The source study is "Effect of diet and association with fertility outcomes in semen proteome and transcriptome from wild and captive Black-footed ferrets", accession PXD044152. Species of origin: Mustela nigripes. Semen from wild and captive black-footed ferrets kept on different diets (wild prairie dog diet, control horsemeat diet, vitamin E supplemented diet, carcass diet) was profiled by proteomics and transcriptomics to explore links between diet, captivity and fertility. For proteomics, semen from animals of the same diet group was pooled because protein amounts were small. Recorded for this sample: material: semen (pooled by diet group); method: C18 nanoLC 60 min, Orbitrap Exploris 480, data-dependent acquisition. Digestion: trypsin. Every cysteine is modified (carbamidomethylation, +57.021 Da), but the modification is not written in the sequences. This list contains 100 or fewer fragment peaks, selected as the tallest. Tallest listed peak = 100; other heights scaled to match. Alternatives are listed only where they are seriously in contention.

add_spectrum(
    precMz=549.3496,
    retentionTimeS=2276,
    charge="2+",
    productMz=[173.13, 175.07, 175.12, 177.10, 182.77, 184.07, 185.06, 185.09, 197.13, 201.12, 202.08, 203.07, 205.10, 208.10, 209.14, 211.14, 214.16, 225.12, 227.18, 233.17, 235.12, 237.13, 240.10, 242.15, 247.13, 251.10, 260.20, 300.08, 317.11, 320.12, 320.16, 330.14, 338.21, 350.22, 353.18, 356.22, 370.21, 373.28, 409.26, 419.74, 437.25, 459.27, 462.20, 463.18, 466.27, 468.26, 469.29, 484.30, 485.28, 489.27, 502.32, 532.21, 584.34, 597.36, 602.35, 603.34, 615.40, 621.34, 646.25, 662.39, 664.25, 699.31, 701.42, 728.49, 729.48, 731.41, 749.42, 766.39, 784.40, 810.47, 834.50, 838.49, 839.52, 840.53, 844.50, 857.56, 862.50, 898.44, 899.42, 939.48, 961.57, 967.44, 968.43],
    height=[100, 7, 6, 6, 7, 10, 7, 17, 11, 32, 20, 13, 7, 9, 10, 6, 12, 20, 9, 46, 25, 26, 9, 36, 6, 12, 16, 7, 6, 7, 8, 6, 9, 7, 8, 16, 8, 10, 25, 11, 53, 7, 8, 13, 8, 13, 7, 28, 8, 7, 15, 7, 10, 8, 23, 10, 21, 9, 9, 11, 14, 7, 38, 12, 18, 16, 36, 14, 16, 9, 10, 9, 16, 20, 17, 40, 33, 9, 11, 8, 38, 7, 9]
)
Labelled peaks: 260.20 [y2], 373.28 [y3], 502.32 [y4], 615.40 [y5], 728.49 [y6], 242.15 [b2], 370.21 [b3], 838.49 [b7], 839.52 [y7-NH3], 225.12 [b2-NH3], 353.18 [b3-NH3], 214.16 [a2]
Candidate peptides:
1. LQQLIEILK 99%
Elemental formula: C51H92N12O14
Precursor mass error: -0.9 ppm
Matched intensity: 14%
Order not shown by the fragments: L1-Q2, L8-K9